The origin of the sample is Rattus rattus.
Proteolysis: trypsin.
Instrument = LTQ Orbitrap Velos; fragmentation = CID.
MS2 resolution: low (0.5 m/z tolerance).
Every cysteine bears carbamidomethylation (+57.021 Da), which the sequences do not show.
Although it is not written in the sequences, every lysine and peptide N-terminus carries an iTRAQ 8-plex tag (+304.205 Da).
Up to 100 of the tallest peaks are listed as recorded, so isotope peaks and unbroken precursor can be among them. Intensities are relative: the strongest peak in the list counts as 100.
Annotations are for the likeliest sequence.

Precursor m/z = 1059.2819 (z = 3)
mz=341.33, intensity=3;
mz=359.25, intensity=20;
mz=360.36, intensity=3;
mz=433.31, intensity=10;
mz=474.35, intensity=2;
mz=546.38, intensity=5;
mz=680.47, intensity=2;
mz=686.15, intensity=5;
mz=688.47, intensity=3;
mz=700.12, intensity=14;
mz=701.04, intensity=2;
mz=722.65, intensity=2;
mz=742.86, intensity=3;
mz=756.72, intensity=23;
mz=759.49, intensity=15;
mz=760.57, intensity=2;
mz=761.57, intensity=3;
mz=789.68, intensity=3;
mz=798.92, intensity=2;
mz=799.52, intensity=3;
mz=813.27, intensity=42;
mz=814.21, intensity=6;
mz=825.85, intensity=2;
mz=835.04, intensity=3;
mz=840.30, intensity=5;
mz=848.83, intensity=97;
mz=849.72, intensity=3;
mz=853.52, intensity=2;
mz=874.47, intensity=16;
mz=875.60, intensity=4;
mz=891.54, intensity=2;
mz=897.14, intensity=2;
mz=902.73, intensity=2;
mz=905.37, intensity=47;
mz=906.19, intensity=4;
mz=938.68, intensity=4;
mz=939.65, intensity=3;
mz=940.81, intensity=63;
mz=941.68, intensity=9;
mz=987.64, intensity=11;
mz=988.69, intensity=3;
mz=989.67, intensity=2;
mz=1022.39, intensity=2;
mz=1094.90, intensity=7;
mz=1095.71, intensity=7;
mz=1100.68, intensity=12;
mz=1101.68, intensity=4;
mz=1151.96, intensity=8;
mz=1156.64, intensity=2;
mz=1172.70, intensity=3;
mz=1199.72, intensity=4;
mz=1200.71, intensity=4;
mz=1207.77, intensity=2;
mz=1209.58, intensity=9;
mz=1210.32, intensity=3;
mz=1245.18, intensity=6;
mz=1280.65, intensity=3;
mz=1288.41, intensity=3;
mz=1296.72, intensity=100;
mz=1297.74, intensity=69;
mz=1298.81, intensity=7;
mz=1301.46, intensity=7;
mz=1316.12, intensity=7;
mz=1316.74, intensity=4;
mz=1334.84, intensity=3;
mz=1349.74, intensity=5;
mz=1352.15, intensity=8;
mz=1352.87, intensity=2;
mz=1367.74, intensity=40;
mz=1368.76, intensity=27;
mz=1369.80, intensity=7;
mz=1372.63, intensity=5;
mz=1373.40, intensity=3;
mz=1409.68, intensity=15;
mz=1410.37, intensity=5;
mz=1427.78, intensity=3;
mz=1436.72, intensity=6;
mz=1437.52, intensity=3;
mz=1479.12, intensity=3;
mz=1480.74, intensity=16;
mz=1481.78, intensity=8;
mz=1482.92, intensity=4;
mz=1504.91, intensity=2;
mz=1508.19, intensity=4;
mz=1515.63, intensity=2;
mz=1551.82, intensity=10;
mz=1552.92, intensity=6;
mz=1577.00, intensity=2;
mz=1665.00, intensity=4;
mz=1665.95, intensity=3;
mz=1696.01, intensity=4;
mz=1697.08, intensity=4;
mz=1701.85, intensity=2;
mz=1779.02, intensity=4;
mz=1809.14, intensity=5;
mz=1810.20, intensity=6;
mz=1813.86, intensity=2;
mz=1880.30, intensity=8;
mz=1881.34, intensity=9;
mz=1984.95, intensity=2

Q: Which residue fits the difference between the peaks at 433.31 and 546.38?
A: The residue matching the gap of 113.07 is leucine or isoleucine (L/I), residue mass 113.08.

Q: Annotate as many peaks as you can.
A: 359.25 y3 +PSR; 474.35 y4 +D; 688.47 y6 +LT; 759.49 y7 +A; 874.47 y8 +D; 987.64 y9 +L; 1100.68 y10 +L; 1199.72 y11 +V; 1296.72 y12 +P; 1367.74 y13 +A; 1480.74 y14 +I; 1551.82 y15 +A; 1665.00 y16 +L; 433.31 b1 +Q; 546.38 b2 +I; 902.73 b6; 1172.70 b8 +RN; 700.12 b10^2+ +PE; 756.72 b11^2+ +I; 813.27 b12^2+ +L; 1696.01 b13 +A; 848.83 b13^2+; 1809.14 b14 +I; 905.37 b14^2+; 1880.30 b15 +A; 940.81 b15^2+; 1151.96 b19^2+; 1209.58 b20^2+ +D; 1301.46 b22^2+ +AL; 1352.15 b23^2+ +T; 1409.68 b24^2+ +D; 1349.74 y13-18; 360.36 y3 13C; 760.57 y7 13C; 875.60 y8 13C; 988.69 y9 13C; 1101.68 y10 13C; 1297.74 y12 13C; 1368.76 y13 13C; 1481.78 y14 13C; 1552.92 y15 13C; 1665.95 y16 13C; 1697.08 b13 13C; 1810.20 b14 13C; 1881.34 b15 13C

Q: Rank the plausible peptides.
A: QIGSVIRNPEILAIAPVLLDALTDPSR
ID confidence: very high
Lower-ranked matches: none

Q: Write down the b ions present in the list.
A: b1, b2, b6, b8, b10, b11, b12, b13, b14, b15, b19, b20, b22, b23 and b24.

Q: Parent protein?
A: Stalled ribosome sensor GCN1 (Gcn1, F1LRI5, Rattus norvegicus), residues 1564 to 1590; number of other genes with the same peptide: 2.